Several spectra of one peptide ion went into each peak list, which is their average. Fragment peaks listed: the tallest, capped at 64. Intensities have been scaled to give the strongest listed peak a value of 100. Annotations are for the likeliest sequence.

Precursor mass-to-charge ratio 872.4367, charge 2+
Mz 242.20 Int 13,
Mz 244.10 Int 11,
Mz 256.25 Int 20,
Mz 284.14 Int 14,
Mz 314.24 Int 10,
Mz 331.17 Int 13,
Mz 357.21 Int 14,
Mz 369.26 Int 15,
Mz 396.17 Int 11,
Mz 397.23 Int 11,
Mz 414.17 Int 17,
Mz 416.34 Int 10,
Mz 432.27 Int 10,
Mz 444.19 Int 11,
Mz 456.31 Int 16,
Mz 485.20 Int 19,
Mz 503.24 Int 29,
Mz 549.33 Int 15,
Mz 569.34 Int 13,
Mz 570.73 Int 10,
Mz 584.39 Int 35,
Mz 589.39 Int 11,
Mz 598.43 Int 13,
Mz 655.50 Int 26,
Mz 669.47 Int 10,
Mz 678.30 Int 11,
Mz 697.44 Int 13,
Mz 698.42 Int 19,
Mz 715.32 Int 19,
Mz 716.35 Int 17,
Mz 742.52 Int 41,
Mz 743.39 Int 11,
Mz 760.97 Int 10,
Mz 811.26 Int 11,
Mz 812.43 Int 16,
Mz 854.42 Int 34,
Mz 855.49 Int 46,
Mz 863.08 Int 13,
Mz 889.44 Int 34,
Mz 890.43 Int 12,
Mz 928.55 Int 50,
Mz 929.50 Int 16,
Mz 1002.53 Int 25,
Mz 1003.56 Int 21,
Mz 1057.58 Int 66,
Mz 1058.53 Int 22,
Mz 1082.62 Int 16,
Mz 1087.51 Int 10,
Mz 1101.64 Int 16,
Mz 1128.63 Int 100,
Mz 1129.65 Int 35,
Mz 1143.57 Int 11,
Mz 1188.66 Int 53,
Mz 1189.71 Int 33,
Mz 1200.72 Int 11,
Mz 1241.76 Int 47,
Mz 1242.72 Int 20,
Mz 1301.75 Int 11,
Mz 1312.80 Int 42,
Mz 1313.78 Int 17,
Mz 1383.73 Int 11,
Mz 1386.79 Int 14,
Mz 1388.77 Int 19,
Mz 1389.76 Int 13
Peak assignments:
- 584.39: y5
- 655.50: y6
- 742.52: y7
- 928.55: y8
- 1057.58: y9
- 1128.63: y10
- 1241.76: y11
- 1312.80: y12
- 1383.73: y13
- 432.27: b5
- 503.24: b6
- 1002.53: b10
- 357.21: y3-NH3
- 242.20: b3-H2O
- 414.17: b5-H2O
- 485.20: b6-H2O
- 598.43: b7-H2O
- 669.47: b8-H2O
- 743.39: y7 13C
- 929.50: y8 13C
- 1058.53: y9 13C
- 1129.65: y10 13C
- 1242.72: y11 13C
- 1313.78: y12 13C
Assignment: SGDTAALAEWSAPIQAR
Match confidence: 99%
Modified residues: none | Formula: C75H118N22O26 | Intensity explained: 50% | Backbone bonds with an ion: 9 of 16 | Taxon: Escherichia coli

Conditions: Organism: Escherichia coli. Frag. method: HCD. Fragments were measured at unit resolution, so match them within 0.5 m/z.